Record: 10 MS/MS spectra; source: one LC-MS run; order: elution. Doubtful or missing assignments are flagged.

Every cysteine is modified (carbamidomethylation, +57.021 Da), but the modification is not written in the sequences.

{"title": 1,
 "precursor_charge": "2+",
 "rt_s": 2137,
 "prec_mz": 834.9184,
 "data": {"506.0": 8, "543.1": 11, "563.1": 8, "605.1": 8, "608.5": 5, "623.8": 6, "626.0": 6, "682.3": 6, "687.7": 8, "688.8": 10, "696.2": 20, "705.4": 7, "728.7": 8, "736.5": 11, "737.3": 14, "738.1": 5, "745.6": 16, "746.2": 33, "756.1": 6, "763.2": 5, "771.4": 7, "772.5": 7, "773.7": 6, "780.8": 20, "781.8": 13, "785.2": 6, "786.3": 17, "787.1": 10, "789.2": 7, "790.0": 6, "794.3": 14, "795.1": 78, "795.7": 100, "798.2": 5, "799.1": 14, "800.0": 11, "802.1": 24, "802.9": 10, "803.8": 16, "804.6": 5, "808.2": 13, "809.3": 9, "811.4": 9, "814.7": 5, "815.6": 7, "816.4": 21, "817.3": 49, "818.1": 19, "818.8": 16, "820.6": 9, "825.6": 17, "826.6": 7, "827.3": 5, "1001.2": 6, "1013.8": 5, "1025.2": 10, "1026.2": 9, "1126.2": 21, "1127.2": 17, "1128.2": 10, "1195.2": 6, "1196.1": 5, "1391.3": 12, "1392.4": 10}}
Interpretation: VENTVTPKPDNPVVC
Probability correct: 95%
Monoisotopic mass: 1667.8189 Da | Bonds covered: 6 of 14 | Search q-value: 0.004 | Residues whose order the peaks leave open: E2-V5, P7-N11, P12-V13
Annotation: 543.1 -> b5; 626.0 -> b6-H2O; 696.2 -> b13++; 746.2 -> b14++; 785.2 -> y14++; 825.6 -> precursor-H2O++; 1025.2 -> y9; 1126.2 -> y10; 1127.2 -> y10 13C; 1195.2 -> b11; 1196.1 -> b11 13C; 1391.3 -> b13; 1392.4 -> b13 13C

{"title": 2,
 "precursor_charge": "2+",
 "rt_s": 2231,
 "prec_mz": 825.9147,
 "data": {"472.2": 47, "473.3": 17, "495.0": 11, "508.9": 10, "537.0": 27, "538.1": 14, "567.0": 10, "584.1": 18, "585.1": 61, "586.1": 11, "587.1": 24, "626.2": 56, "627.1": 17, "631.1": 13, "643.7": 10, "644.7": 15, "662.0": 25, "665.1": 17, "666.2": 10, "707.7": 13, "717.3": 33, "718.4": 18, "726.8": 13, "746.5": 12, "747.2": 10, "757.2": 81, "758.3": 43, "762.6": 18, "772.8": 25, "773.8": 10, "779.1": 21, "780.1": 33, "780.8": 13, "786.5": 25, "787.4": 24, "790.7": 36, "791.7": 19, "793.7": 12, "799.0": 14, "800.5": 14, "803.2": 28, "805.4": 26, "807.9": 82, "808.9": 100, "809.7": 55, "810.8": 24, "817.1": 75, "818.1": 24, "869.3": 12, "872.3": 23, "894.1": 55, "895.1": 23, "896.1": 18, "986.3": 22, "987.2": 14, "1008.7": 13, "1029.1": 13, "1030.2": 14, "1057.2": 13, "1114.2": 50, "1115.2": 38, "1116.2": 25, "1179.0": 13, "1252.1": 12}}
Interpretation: AEQAHGANN(deam)GLDIALR
Probability correct: 98%
Monoisotopic mass: 1649.8121 Da | Bonds covered: 9 of 15 | Residues whose order the peaks leave open: E2-A4, G10-L11, I13-R16
Annotation: 472.2 -> y4; 473.3 -> y4 13C; 508.9 -> a5; 537.0 -> b5; 587.1 -> y5; 626.2 -> y12++; 665.1 -> b7; 757.2 -> y7; 758.3 -> y7 13C; 779.1 -> b8; 790.7 -> y15++; 872.3 -> y8; 894.1 -> b9; 895.1 -> b9 13C; 986.3 -> y9; 987.2 -> y9 13C; 1057.2 -> y10; 1114.2 -> y11; 1115.2 -> y11 13C

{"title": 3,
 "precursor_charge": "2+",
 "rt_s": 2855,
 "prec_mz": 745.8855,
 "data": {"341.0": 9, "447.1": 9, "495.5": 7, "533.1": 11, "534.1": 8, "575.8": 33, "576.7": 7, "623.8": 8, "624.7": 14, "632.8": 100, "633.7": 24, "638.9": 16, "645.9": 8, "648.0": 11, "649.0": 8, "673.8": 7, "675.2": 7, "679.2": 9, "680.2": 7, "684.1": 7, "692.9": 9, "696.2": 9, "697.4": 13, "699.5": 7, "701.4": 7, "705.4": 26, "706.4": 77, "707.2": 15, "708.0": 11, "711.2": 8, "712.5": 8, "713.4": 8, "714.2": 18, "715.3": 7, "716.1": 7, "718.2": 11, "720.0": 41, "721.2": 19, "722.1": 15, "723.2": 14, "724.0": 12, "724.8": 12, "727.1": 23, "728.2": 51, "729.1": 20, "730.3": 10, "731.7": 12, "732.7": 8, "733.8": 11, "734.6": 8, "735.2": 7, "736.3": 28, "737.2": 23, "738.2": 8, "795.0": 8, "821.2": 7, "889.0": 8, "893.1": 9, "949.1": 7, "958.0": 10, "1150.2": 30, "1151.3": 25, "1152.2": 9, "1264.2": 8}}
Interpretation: no confident match

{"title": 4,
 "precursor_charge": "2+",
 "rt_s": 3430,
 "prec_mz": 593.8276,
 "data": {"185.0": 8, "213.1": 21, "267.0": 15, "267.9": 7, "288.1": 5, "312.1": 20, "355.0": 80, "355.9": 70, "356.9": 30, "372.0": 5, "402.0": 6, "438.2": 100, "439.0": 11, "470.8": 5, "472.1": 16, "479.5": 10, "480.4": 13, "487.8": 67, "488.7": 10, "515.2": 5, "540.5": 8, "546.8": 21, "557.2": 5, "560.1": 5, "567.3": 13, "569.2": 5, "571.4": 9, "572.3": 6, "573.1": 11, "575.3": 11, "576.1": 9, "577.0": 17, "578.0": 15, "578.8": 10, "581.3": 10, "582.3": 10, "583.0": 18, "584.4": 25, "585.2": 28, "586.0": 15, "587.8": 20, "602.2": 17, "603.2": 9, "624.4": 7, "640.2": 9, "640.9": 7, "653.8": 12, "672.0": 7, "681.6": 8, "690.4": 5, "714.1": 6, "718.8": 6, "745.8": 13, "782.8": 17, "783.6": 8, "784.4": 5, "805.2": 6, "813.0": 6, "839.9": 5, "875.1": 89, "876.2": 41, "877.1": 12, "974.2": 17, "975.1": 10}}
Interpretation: DIQDISLNLR
Probability correct: 75%
Annotation: 288.1 -> y2; 402.0 -> y3; 472.1 -> b4; 515.2 -> y4; 557.2 -> a5; 567.3 -> b5-H2O; 602.2 -> y5; 672.0 -> b6

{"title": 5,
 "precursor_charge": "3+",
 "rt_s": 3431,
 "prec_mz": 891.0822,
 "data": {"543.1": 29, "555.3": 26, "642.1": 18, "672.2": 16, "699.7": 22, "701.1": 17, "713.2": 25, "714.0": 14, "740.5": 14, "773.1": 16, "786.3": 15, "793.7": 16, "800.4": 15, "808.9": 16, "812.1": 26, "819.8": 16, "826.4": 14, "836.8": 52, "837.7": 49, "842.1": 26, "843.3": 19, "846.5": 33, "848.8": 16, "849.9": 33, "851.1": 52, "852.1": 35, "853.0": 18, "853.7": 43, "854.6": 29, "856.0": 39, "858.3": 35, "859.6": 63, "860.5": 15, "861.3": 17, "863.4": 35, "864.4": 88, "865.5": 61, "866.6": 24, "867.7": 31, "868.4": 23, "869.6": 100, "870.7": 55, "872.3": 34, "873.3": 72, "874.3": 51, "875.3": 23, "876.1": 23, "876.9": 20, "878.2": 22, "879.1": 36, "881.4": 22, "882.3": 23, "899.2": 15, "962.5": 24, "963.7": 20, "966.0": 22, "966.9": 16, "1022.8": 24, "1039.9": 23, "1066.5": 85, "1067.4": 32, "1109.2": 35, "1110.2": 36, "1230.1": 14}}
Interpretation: LPDNVSLEEGAM(ox)CEPLSVAVHACR via the M+1 peak
Probability correct: 75%
Also possible: LPDNVSLEEGAM(ox)CEPLSVGIHACR via the M+1 peak, probability 15%; LPDN(deam)VSLEEGAM(ox)CEPLSVAVHACR, probability 5%
Annotation (first sequence): 543.1 -> y4; 555.3 -> y10++; 713.2 -> y6; 714.0 -> y6 13C; 808.9 -> y14++; 868.4 -> b8; 881.4 -> y8-H2O; 1066.5 -> y19++

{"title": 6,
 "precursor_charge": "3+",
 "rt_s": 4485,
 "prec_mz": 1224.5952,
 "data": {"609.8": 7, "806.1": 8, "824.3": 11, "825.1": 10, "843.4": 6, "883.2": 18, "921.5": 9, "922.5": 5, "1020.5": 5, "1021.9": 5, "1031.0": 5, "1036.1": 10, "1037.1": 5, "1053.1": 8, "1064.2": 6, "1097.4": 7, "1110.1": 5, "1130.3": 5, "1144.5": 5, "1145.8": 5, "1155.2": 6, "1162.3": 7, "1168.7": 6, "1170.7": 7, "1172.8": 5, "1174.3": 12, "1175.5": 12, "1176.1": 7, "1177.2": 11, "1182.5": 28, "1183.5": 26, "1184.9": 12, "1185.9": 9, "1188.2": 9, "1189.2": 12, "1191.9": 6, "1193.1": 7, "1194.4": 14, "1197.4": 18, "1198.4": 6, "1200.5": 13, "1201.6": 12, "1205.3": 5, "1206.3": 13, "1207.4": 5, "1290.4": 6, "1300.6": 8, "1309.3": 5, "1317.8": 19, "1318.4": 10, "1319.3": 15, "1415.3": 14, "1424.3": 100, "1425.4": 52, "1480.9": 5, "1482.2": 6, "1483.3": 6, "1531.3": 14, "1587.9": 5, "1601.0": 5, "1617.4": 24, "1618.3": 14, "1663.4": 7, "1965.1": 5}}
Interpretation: APIGVGDTIPDGTLPYFDENDQMQNVSIHSLAAGK via the M+1 peak
Probability correct: 90%
Monoisotopic mass: 3669.7621 Da | Bonds covered: 8 of 34 | Residues whose order the peaks leave open: P2-V5, G6-D7, T8-I9, P10-D11, G12-T13, P15-V26, S27-K35
Annotation: 806.1 -> b9-H2O; 824.3 -> b9; 883.2 -> y9; 921.5 -> y17++ or b10; 1036.1 -> b11; 1037.1 -> b11 13C; 1182.5 -> y21++; 1194.4 -> b13; 1200.5 -> y34+++; 1317.8 -> y24++; 1424.3 -> y26++; 1531.3 -> y28++; 1617.4 -> y30++

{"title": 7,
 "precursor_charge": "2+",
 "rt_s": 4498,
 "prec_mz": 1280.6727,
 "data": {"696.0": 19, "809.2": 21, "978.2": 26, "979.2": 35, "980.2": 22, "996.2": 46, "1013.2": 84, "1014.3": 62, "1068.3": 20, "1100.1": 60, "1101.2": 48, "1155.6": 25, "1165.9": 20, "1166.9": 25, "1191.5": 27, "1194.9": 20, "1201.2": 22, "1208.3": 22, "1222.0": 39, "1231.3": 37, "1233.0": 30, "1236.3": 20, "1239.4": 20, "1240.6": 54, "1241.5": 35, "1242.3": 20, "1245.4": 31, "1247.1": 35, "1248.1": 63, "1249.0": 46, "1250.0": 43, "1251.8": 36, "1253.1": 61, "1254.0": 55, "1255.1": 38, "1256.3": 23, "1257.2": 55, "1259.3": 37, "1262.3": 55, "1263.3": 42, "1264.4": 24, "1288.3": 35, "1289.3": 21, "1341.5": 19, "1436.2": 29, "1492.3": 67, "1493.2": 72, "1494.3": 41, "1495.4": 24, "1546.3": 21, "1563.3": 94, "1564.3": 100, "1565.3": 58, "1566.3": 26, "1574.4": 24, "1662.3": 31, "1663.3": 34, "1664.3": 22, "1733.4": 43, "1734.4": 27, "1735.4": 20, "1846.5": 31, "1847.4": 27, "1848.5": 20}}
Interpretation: SINNANVLAVAGM(ox)STSPETAIEILK via the M+1 peak
Probability correct: 65%
Annotation: 696.0 -> b7-NH3; 809.2 -> b8-NH3; 978.2 -> b10-H2O; 979.2 -> b10-NH3; 980.2 -> b10-NH3 13C; 996.2 -> b10; 1013.2 -> y9; 1014.3 -> y9 13C; 1100.1 -> y10; 1101.2 -> y10 13C; 1201.2 -> y11; 1236.3 -> y24++; 1288.3 -> y12; 1289.3 -> y12 13C; 1492.3 -> y14; 1493.2 -> y14 13C; 1546.3 -> b16

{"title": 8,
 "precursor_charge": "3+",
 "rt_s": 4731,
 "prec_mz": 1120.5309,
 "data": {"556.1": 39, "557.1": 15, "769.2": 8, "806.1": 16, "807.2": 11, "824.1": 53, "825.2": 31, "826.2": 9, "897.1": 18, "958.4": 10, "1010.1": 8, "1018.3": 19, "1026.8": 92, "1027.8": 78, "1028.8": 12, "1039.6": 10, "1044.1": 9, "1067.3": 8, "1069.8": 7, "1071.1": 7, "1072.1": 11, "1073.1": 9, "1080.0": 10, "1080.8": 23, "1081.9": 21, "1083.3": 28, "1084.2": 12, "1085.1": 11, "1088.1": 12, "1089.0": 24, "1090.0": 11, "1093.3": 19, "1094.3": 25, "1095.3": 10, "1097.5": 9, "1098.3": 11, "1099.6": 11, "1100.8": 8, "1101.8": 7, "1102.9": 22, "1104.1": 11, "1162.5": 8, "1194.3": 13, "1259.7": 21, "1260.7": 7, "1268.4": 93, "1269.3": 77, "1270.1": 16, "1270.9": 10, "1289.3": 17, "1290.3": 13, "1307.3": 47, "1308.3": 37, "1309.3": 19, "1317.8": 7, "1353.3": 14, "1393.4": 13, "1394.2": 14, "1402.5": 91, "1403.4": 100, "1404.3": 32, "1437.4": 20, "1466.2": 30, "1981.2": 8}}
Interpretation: APIGVGDTIPDGTLPYFDENDQM(ox)QNVSIHSL
Probability correct: 85%
Monoisotopic mass: 3358.5664 Da | Bonds covered: 11 of 30 | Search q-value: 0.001 | Residues whose order the peaks leave open: A1-I9, P10-D11, P15-D21, S27-L31
Annotation: 556.1 -> y5; 557.1 -> y5 13C; 769.2 -> y7; 806.1 -> b9-H2O; 807.2 -> b9-H2O 13C; 824.1 -> b9; 825.2 -> b9 13C; 897.1 -> y8; 1026.8 -> y17++; 1044.1 -> y9; 1083.3 -> y18++; 1093.3 -> b12; 1094.3 -> b21++; 1162.5 -> y20++; 1194.3 -> b13; 1268.4 -> y22++; 1289.3 -> b14-H2O; 1290.3 -> b14-H2O 13C; 1307.3 -> b14; 1308.3 -> b14 13C; 1353.3 -> b25++; 1393.4 -> b26-H2O++; 1402.5 -> b26++

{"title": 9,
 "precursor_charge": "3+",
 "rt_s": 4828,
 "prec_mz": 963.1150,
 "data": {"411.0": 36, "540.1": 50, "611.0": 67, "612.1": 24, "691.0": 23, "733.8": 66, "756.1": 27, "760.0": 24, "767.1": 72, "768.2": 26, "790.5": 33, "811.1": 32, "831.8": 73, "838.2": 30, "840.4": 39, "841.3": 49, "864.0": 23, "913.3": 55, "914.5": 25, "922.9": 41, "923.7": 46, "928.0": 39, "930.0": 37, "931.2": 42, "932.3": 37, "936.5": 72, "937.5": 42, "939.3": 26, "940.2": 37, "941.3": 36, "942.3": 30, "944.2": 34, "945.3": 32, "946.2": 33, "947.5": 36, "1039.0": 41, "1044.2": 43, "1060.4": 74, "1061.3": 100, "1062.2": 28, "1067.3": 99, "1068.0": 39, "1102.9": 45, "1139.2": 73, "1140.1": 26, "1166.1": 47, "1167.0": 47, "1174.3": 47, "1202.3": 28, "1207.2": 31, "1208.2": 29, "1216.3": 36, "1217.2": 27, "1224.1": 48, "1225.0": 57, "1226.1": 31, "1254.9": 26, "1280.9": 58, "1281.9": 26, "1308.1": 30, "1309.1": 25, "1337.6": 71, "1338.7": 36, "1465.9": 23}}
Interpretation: M(ox)GYAPEEETTVLELTYNYGVAEYTK
Probability correct: 98%
Monoisotopic mass: 2886.3157 Da | Bonds covered: 10 of 24 | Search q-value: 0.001 | Residues whose order the peaks leave open: M1-A4, P5-E13, G19-V20, Y23-K25
Annotation: 411.0 -> y3; 540.1 -> y4; 611.0 -> y5; 612.1 -> y5 13C; 733.8 -> b13++; 767.1 -> y7; 768.2 -> y7 13C; 790.5 -> b14++; 930.0 -> y8; 1044.2 -> y9; 1061.3 -> b18++; 1139.2 -> b20++; 1174.3 -> b21++; 1207.2 -> y10; 1208.2 -> y10 13C; 1225.0 -> y21++

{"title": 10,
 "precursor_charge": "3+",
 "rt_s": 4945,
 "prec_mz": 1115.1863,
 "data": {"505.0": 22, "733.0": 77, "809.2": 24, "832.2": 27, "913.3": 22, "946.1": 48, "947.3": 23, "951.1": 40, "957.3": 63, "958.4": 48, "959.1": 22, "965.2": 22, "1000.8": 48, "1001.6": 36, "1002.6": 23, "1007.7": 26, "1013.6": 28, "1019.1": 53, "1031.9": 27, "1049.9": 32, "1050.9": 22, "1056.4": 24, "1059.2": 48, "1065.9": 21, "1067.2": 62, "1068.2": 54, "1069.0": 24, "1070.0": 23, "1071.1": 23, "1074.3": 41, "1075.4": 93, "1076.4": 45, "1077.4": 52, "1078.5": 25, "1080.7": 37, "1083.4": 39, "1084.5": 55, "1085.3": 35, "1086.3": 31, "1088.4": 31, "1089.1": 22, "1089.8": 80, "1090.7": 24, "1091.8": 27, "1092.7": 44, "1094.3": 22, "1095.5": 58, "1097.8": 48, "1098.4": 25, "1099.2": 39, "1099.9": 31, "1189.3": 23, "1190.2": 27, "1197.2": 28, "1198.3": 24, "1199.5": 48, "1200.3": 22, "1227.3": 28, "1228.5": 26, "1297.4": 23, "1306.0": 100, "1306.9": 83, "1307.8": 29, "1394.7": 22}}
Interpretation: LVGNIVEILEM(ox)NPEEEAEEDGANVDLDSQR
Probability correct: 90%
Monoisotopic mass: 3342.5409 Da | Bonds covered: 10 of 29 | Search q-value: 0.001 | Residues whose order the peaks leave open: L1-L9, E10-M11, N12-E16, A17-E18, G21-A22, D25-L26, D27-R30
Annotation: 505.0 -> y4; 733.0 -> y6; 832.2 -> y7; 913.3 -> b16++; 946.1 -> y8; 947.3 -> y8 13C; 1013.6 -> b18++; 1059.2 -> y19++; 1074.3 -> y10; 1189.3 -> y11; 1197.2 -> y21++; 1199.5 -> b22++; 1227.3 -> b11; 1306.0 -> b24++

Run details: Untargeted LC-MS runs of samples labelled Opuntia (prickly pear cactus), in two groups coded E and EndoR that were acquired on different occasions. For digestion, trypsin was used. The method of fragmentation was CID. Fragment tolerance: 0.5 m/z.